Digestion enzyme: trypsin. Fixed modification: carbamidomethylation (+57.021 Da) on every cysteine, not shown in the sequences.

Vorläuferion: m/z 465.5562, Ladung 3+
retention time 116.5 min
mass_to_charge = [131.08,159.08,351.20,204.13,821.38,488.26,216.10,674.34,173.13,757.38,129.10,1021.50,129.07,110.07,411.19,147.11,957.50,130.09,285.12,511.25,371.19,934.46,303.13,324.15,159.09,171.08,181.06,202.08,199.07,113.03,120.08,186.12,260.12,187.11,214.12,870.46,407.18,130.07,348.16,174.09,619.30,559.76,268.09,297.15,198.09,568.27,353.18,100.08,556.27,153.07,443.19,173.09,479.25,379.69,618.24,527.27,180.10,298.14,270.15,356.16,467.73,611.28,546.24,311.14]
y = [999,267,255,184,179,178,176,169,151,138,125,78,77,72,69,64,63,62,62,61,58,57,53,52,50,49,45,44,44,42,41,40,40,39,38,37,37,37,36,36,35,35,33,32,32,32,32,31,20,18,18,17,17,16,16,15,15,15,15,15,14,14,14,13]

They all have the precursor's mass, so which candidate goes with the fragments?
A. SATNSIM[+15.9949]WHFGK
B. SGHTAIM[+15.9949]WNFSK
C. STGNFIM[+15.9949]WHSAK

Answer: A

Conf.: 99%
Ion assignments: {"147.11": "y1", "204.13": "y2", "351.20": "y3", "488.26": "y4", "674.34": "y5", "821.38": "y6", "411.19": "y6 2+", "934.46": "y7", "467.73": "y7 2+", "1021.50": "y8", "511.25": "y8 2+", "568.27": "y9 2+", "159.08": "b2", "260.12": "b3", "129.10": "y1-H2O", "130.09": "y1-NH3", "186.12": "y2-H2O", "187.11": "y2-NH3", "757.38": "y6-CH4SO", "870.46": "y7-CH4SO", "957.50": "y8-CH4SO", "479.25": "y8-CH4SO 2+", "559.76": "y9-NH3 2+", "356.16": "b4-H2O", "443.19": "b5-H2O", "556.27": "b6-H2O", "131.08": "a2", "173.09": "internal-AT", "174.09": "internal-NS-CO", "198.09": "internal-TN-H2O", "202.08": "internal-NS", "216.10": "internal-TN", "285.12": "internal-TNS-H2O", "303.13": "internal-TNS", "324.15": "internal-WH", "348.16": "internal-SIM[+15.9949]", "110.07": "immonium H", "120.08": "immonium F", "159.09": "immonium W"}